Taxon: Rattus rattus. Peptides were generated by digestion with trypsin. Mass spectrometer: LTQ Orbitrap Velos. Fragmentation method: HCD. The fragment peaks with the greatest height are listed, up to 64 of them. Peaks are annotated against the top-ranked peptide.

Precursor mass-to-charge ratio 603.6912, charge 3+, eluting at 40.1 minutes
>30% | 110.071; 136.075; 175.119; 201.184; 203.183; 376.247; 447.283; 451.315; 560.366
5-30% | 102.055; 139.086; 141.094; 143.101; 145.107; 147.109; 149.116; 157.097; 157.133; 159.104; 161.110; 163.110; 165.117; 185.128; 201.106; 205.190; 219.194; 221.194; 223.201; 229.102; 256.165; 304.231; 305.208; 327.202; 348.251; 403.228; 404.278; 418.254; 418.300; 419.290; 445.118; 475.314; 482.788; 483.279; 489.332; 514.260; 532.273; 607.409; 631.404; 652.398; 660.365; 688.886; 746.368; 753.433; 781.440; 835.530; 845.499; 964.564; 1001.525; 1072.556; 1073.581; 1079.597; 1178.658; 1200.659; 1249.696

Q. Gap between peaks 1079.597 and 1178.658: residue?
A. It works out to 99.061, which fits valine (V) (residue mass 99.068).

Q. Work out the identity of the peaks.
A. imm E = 102.055 | int. ALA = 256.165 | tag ion = 305.208 | a1 = 348.251 | b1 = 376.247 | a2 = 419.290 | b2 = 447.283 | y1 = 451.315 | y5^2 = 482.788 | int. EVER = 514.260 | b3 = 560.366 | y2 = 607.409 | b4 = 631.404 | y4 = 835.530 | b6 = 845.499 | y5 = 964.564 | y6 = 1079.597 | y7 = 1178.658 | y8 = 1249.696

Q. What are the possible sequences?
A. [iTRAQ8plex]-AALAVDEVERK[iTRAQ8plex]
P(correct): 99%

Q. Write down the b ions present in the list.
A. b1, b2, b3, b4 and b6.